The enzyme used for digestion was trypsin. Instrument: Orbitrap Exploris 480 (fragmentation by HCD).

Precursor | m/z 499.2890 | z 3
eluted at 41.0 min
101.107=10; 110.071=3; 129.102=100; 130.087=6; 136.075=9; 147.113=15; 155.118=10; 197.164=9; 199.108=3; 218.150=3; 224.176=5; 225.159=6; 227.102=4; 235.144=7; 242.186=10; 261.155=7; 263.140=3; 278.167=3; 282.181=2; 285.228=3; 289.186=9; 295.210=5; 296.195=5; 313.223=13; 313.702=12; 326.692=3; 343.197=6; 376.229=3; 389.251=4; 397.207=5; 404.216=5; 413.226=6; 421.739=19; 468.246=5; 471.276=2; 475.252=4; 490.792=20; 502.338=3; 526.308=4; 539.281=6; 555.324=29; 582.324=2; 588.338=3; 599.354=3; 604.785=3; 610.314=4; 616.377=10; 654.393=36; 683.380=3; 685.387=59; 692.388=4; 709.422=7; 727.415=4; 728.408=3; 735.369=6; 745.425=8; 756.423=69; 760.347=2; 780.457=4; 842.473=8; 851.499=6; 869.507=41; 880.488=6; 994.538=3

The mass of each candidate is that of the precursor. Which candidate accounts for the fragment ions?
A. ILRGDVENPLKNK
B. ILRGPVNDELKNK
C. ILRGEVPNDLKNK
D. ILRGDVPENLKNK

D. Matched b and y fragment ions: 11 for A, 5 for B, 5 for C and 15 for D.

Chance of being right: 99%
Marked peaks:
129.102	y1-H2O
654.393	b6
555.324	b5
421.739	y7++
147.113	y1
101.107	imm K
616.377	y5
842.473	y7
745.425	y6
261.155	y2
130.087	y1-NH3
413.226	y7-NH3++
880.488	b8
389.251	y3
727.415	y6-H2O
278.167	b5++
683.380	y12-NH3++
502.338	y4
994.538	b9
376.229	b7++
599.354	y5-NH3
582.324	internal PENLK
471.276	y8++
Probably co-isolated: KLAPLADAAK (2+, m/z 499.30): y2 218.150, b2 242.186, y3 289.186, b3 313.223, y4 404.216, y5 475.252, y6 588.338, y7 685.387, b7 709.422, y8 756.423, b8 780.457, b9 851.499, y9 869.507